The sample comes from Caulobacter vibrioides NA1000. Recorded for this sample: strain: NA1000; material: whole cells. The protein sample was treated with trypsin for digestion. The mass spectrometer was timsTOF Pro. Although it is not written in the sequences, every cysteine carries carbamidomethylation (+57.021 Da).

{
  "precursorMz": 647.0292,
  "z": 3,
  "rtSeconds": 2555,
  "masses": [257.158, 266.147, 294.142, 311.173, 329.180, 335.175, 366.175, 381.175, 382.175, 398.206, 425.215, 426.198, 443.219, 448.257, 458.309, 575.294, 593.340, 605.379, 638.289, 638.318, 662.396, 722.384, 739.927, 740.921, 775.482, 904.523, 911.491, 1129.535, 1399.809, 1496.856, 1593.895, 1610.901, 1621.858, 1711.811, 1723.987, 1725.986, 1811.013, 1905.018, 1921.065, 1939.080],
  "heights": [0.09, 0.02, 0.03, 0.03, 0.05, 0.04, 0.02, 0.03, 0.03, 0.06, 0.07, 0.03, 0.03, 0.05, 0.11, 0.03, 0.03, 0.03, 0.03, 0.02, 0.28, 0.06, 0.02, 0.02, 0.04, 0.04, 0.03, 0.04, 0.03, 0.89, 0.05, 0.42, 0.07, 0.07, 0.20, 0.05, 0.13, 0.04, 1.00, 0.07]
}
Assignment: QSLNPERPLELGFALVR
Confidence: high
Explained intensity: 61%
Backbone bonds with an ion: 10 of 16
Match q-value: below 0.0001
Species: Caulobacter vibrioides
Precursor neutral mass: 1938.066 Da
Residues whose order the peaks leave open: E6-L9, A14-R17
Peak assignments:
m/z 257.158: y2-NH3
m/z 311.173: b3-H2O
m/z 329.180: b3
m/z 425.215: b4-H2O
m/z 426.198: b4-NH3
m/z 443.219: b4
m/z 458.309: y4
m/z 593.340: int PERPL
m/z 605.379: y5
m/z 662.396: y6
m/z 722.384: int PERPLE
m/z 739.927: y13-H2O 2+
m/z 775.482: y7
m/z 904.523: y8
m/z 1399.809: y12
m/z 1496.856: y13
m/z 1610.901: y14
m/z 1723.987: y15
m/z 1811.013: y16
m/z 1939.080: p